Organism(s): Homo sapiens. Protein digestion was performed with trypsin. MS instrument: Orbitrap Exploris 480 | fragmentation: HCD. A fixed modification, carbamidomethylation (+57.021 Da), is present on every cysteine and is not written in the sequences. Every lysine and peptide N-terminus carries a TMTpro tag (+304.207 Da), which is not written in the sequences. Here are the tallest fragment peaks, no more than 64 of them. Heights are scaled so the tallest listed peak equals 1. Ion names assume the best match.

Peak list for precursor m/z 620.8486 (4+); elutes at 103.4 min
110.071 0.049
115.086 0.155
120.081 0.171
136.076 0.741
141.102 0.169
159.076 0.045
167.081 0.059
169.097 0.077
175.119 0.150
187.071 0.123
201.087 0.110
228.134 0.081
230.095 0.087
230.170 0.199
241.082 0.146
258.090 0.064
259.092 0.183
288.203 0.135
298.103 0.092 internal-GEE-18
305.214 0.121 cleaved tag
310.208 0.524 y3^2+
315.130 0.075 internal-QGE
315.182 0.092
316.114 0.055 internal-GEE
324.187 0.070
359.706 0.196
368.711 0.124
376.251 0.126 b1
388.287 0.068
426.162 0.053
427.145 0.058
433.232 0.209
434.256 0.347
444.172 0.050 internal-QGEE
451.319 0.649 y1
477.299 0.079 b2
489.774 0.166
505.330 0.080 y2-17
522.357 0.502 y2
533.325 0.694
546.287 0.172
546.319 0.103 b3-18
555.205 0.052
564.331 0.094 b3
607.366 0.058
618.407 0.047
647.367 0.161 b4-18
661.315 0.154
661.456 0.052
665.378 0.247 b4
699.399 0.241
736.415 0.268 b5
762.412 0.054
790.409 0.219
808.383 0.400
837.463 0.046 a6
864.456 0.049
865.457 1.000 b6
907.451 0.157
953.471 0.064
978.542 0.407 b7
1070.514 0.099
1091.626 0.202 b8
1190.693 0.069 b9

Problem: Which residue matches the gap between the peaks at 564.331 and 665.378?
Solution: That is a gap of 101.047, so it matches threonine (T) (residue mass 101.048).

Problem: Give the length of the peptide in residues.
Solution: The peptide has 18 residues.

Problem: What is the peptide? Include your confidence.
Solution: ATSTAELLVQGEEEVPAK (very strong, 99%)
Probably mixed in: EVPCYVFDEELR, charge 3, m/z 620.64; its peaks: y1 175.119, y2 288.203, b2 533.325, y4 546.287, y5 661.315, b4 790.409, y6 808.383, y7 907.451, b5 953.471, y8 1070.514